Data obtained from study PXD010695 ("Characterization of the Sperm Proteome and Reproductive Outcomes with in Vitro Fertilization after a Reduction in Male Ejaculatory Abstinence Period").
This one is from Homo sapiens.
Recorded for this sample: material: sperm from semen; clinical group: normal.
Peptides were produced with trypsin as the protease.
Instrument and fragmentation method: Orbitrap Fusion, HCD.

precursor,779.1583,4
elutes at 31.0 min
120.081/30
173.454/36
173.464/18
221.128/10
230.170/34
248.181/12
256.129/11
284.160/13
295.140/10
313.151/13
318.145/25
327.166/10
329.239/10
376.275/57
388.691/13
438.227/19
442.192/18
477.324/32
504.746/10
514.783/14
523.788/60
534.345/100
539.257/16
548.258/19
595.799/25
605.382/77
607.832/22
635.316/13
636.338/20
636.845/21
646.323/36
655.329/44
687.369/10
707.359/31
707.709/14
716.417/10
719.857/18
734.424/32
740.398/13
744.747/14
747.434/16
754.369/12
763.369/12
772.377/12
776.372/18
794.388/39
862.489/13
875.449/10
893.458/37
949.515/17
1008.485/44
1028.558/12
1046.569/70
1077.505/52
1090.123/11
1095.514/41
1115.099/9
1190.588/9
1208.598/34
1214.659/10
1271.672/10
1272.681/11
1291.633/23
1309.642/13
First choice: [+229.1629]-NYEASVDSLTFSVVTGPAPSQEAGTK[+229.1629] (very strong)
Share of listed intensity explained: 70% | Bonds covered: 17 of 25 | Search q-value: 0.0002 | Source protein: Protein-glutamine gamma-glutamyltransferase 2 (TGM2, P21980) | Protein's organism: Homo sapiens
Fragment ions:
| m/z | ion |
|---|---|
| 376.28 | y1 |
| 477.32 | y2 |
| 534.35 | y3 |
| 605.38 | y4 |
| 734.42 | y5 |
| 862.49 | y6 |
| 949.52 | y7 |
| 1046.57 | y8 |
| 523.79 | y8++ |
| 1214.66 | y10 |
| 607.83 | y10++ |
| 1271.67 | y11 |
| 636.34 | y11++ |
| 707.36 | b4 |
| 794.39 | b5 |
| 893.46 | b6 |
| 1008.49 | b7 |
| 1095.51 | b8 |
| 1208.60 | b9 |
| 1309.64 | b10 |
| 716.42 | y5-H2O |
| 1028.56 | y8-H2O |
| 514.78 | y8-H2O++ |
| 776.37 | b5-H2O |
| 875.45 | b6-H2O |
| 1077.51 | b8-H2O |
| 1190.59 | b9-H2O |
| 1291.63 | b10-H2O |
| 256.13 | internal TGP |
| 295.14 | internal PSQ-H2O |
| 313.15 | internal PSQ |
| 327.17 | internal TGPA |
| 442.19 | internal PSQE |
| 120.08 | imm F |
| 230.17 | whole tag |
| 636.85 | y11++ isotope |
| 1272.68 | y11 isotope |